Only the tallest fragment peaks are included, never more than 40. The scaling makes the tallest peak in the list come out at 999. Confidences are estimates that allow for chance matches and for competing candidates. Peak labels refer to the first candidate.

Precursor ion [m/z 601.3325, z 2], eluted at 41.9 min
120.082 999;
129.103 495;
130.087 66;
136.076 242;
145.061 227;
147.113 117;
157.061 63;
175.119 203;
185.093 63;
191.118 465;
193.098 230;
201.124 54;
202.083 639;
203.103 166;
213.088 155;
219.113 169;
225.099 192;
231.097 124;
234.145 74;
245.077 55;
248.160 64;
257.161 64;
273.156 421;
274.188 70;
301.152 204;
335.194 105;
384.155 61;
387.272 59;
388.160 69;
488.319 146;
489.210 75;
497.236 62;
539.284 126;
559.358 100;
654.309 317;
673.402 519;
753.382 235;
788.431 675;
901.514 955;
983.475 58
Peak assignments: y1 +R at 175.119 | y2 +V at 274.188 | y3 +I at 387.272 | y4 +T at 488.319 | y5 +A at 559.358 | y6 +N at 673.402 | y7 +D at 788.431 | y8 +L at 901.514 | b2 +SG at 145.061 | b3 +G at 202.083 | b4 +V at 301.152 | y2-NH3 at 257.161 | a4 at 273.156
Candidate: SGGVLDNATIVR
How sure: 99%
Molecular formula: C50H88N16O18; Share of listed intensity explained: 47%; Protein: CarD family transcriptional regulator (FUT82_12310, A0A0B7GUN2); Location: 102-113; Precursor neutral mass: 1200.650 Da

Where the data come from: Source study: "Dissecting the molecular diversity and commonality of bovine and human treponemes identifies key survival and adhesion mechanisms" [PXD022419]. Experimental condition: material: cell pellet. Enzyme used for proteolysis: trypsin. Data acquired on Q Exactive.